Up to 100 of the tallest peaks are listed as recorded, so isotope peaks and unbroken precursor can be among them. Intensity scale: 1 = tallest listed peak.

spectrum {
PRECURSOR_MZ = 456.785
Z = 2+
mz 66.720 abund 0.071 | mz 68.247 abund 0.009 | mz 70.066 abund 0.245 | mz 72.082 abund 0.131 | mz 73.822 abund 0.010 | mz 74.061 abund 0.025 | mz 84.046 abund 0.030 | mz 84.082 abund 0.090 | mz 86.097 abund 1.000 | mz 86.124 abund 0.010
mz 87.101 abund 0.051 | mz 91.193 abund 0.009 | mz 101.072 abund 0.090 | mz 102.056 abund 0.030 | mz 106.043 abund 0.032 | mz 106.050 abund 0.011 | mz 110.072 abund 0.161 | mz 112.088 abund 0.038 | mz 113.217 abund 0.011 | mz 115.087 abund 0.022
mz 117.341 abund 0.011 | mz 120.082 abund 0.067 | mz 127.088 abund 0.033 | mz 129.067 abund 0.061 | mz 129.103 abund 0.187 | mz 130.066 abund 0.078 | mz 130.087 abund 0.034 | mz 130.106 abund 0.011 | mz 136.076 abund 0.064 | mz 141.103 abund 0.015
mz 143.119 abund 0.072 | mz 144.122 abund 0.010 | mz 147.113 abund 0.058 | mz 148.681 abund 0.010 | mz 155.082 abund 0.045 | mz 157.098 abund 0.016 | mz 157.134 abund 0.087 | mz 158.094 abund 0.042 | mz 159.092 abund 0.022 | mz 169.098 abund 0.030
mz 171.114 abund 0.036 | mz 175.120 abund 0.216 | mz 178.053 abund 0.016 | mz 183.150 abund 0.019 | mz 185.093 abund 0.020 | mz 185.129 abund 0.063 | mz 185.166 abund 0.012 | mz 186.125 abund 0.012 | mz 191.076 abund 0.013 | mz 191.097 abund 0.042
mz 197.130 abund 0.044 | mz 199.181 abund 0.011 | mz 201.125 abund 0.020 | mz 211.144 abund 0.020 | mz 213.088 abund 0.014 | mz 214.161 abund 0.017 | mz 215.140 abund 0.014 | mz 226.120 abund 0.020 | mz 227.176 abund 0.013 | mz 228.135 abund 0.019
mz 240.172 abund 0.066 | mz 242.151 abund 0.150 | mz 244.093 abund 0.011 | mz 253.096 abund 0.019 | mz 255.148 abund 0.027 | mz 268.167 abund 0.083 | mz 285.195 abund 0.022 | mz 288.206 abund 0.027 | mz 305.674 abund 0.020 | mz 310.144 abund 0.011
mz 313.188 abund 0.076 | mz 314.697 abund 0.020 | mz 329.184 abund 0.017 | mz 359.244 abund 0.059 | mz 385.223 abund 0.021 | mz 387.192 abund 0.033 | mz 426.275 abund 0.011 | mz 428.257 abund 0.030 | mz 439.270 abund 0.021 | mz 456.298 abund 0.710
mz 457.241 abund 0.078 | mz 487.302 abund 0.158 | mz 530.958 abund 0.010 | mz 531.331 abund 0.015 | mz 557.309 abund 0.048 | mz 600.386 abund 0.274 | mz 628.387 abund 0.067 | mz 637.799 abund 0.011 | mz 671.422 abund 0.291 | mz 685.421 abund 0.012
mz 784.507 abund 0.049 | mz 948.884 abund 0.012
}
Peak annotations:
m/z 86.097: imm. L/I
m/z 671.422: y(6)
m/z 600.386: y(5)
m/z 175.120: y(1)
m/z 487.302: y(4)
m/z 242.151: b(3)
m/z 101.072: a(2)
m/z 157.134: AL-28 internal
m/z 313.188: b(4)
m/z 185.129: AL internal
m/z 129.067: b(2)
m/z 359.244: y(3)
m/z 87.101: imm. L/I M+1
m/z 784.507: y(7)
m/z 158.094: y(1)-17
m/z 112.088: imm. R-17
m/z 84.046: imm. Q-17
m/z 288.206: y(2)
m/z 285.195: a(4)
m/z 426.275: b(5)
Proposed peptides:
1. GALALQALR	near certain, 99%
Calculated monoisotopic mass: 911.5553 Da; Bonds covered: 7 of 8; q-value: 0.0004; Protein: Aminopeptidase N (pepN1, A0ABY3YV62); Protein positions: 398-406; Organism: Streptomyces rimosus; Neutral mass: 911.555 Da; Order not fixed by the main ion series: G1-A2

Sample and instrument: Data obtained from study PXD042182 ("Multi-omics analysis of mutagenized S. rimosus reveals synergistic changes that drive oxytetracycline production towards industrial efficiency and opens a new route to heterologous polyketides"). Species of origin: Streptomyces rimosus subsp. rimosus. The sample: material: cells. The protease here was trypsin. Analysis was carried out on Q Exactive HF. Fragments with a clear isotope pattern were recalculated as singly charged ions.